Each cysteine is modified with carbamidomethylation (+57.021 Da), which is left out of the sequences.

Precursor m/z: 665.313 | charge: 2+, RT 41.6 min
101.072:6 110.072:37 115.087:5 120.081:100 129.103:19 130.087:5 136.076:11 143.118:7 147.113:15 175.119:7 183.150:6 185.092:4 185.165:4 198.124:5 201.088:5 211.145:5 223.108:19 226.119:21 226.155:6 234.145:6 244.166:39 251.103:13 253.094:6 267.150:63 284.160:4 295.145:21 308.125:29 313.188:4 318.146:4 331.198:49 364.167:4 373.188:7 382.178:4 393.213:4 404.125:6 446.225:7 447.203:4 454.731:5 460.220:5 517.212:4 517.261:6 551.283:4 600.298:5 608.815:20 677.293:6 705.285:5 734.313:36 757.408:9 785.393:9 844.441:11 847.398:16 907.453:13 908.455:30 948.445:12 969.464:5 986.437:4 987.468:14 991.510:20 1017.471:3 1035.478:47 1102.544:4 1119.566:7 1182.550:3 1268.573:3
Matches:
  FFSTLGCADPSK: 99%
Formula: C59H88N14O19S; Calculated monoisotopic mass: 1328.6071 Da; Explained intensity: 51%; Protein: Hemicentin-1-like (LOC116297261, A0A6P8I0R0); Position in protein: 701-712; Precursor neutral mass: 1328.611 Da; Order not fixed by the main ion series: none
Fragment ions:
- 147.113: y1
- 234.145: y2
- 331.198: y3
- 446.225: y4
- 517.261: y5
- 677.293: y6
- 734.313: y7
- 847.398: y8
- 948.445: y9
- 1035.478: y10
- 1182.550: y11
- 295.145: b2
- 382.178: b3
- 129.103: y1-H2O
- 130.087: y1-NH3
- 313.188: y3-H2O
- 1017.471: y10-H2O
- 364.167: b3-H2O
- 267.150: a2
- 185.092: PS internal
- 404.125: GCAD internal
- 120.081: imm(F)

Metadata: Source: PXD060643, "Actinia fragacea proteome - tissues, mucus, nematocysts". The specimen is from Actinia fragacea. Proteome survey of the sea anemone Actinia fragacea, comparing the venomous nematocyst extract with four tissues (acrorhagi, tentacles, mesenteric filaments, column) and mucus secretion. Nematocysts were isolated from pooled tentacles of specimen batches, and tissues and mucus were dissected from three specimens, to catalogue toxins, antimicrobial peptides and other bioactive proteins. Sample conditions: extract: SDT buffer protein extract, trypsin digest. Peptides were generated by digestion with trypsin. Instrument and fragmentation method: Q Exactive HF, HCD.